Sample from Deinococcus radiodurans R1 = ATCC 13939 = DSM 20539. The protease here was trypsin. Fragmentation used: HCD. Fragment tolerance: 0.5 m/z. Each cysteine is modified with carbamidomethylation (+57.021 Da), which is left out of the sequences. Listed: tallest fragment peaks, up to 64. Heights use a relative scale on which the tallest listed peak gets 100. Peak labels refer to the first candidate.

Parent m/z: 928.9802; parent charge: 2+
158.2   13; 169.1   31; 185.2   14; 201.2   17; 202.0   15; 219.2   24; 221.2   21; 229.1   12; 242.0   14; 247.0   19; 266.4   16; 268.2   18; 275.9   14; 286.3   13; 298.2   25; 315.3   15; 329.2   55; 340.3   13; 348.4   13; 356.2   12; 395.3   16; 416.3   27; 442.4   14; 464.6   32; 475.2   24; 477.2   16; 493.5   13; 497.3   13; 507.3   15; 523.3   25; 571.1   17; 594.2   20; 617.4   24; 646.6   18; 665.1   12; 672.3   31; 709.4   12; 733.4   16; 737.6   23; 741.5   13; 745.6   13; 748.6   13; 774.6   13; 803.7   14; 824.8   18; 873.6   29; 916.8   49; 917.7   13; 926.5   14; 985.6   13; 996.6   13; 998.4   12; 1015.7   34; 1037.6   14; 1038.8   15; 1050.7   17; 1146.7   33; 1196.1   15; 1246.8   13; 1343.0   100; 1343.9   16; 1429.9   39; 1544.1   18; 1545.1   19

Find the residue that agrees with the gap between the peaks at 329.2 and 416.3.
For a gap of 87.1, the match is serine (S), with residue mass 87.0.

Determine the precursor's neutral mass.
The neutral mass is 1855.946 Da, from (m/z − 1.00728) × 2.

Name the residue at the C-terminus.
Arginine, i.e. R.

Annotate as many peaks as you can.
158.2 → y1-NH3
201.2 → b2
286.3 → a3
329.2 → y3
416.3 → y4
497.3 → b5-H2O
646.6 → y6
672.3 → y13^2
745.6 → y7
824.8 → b8-H2O
916.8 → y9
917.7 → y9 iso1
1015.7 → y10
1037.6 → b10-H2O
1038.8 → b10-NH3
1146.7 → y11
1343.0 → y13
1343.9 → y13 iso1
1429.9 → y14
1544.1 → y15
1545.1 → y15 iso1

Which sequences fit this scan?
LSLNSPVMVNGVETSPGR (very high, 99%)

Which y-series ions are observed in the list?
y3, y4, y6, y7, y9, y10, y11, y13, y14 and y15.

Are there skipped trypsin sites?
Zero missed sites.

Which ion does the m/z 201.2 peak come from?
m/z 201.2 = b2; the first 2 residues (LS), charge 1+.

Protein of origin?
DNA-directed RNA polymerase subunit beta' (rpoC, Q9RVW0), residues 838 to 855.